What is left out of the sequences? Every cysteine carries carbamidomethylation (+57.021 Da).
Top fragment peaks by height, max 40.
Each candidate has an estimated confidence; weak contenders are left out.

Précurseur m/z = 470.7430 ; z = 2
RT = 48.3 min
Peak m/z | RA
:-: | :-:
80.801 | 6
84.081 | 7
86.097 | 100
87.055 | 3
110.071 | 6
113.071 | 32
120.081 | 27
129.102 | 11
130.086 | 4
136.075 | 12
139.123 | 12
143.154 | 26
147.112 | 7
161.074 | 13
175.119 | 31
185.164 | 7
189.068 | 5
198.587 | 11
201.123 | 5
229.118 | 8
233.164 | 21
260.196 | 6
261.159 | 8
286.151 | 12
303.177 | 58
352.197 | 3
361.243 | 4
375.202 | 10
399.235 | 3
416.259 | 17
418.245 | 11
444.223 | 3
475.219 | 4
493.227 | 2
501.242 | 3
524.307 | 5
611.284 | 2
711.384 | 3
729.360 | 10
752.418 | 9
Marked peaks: 84.081 Imm-K-NH3, 86.097 Imm-L/I, 129.102 y1-H2O, 130.086 y1-NH3, 136.075 Imm-Y, 147.112 y1, 161.074 a2, 189.068 b2, 260.196 y2, 361.243 y3, 493.227 DLYT internal, 524.307 y4, 752.418 y6
Sequence: GMDLYTLK
ID confidence: 99%
Modified residues: none
Bonds covered: 5 of 7
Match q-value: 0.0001
Species: Schistosoma mansoni

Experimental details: This one is from Schistosoma mansoni. Sample details: material: esophageal fragment of adult worm; time: adult, 45 days after mouse infection. Enzymatic digestion was performed using trypsin. The instrument in this experiment was Q Exactive HF.